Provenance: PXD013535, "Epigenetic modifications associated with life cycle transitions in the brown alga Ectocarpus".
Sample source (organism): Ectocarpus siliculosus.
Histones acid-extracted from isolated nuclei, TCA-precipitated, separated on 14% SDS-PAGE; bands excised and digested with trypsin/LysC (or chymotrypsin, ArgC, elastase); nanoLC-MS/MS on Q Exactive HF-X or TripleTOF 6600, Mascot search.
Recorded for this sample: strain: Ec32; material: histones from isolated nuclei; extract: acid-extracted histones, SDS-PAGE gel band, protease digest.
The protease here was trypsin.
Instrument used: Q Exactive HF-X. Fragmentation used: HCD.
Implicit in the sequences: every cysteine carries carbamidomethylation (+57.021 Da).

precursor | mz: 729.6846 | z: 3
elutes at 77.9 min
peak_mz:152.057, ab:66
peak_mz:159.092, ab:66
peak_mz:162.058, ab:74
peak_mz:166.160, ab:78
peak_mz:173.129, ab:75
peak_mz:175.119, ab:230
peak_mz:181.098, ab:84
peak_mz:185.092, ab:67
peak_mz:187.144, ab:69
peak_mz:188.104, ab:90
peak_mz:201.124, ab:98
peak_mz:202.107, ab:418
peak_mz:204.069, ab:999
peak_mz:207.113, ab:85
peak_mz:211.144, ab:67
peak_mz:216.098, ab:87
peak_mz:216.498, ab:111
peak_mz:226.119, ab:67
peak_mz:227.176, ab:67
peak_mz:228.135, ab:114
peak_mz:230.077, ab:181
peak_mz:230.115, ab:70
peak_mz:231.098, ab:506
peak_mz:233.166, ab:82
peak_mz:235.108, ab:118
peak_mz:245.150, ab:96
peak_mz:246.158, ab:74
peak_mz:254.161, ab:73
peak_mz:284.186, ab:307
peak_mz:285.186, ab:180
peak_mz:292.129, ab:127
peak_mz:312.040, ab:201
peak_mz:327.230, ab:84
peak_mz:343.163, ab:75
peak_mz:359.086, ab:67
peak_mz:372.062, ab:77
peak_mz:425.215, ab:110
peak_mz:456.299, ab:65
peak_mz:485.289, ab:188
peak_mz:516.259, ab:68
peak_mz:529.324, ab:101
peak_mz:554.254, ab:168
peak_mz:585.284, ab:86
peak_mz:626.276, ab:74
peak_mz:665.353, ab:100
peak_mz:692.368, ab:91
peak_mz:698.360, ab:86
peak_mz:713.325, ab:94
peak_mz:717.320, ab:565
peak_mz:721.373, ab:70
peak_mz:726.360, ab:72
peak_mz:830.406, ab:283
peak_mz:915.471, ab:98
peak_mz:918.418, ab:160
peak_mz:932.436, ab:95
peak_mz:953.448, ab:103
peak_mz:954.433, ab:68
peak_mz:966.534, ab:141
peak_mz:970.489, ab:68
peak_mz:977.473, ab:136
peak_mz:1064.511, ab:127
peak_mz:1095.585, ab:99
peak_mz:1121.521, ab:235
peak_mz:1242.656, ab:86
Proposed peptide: YQEAKDAFLGSFLYEYSR
Assignment confidence: almost certain, 99%
Mods: none | Formula: C102H143N23O31 | Calculated monoisotopic mass: 2186.0320 Da | Cleavages seen: 10 of 17 | Source protein: Albumin (ALB, P02769) | Residues: 342-359 | Measured neutral mass: 2186.032 Da
Peak assignments: y(1)+ = 175.119, b(2)+ = 292.129, y(3)+ = 425.215, y(4)+ = 554.254, y(5)+ = 717.320, y(6)+ = 830.406, b(8)+ = 953.448, y(7)+ = 977.473, y(8)+ = 1064.511, y(9)+ = 1121.521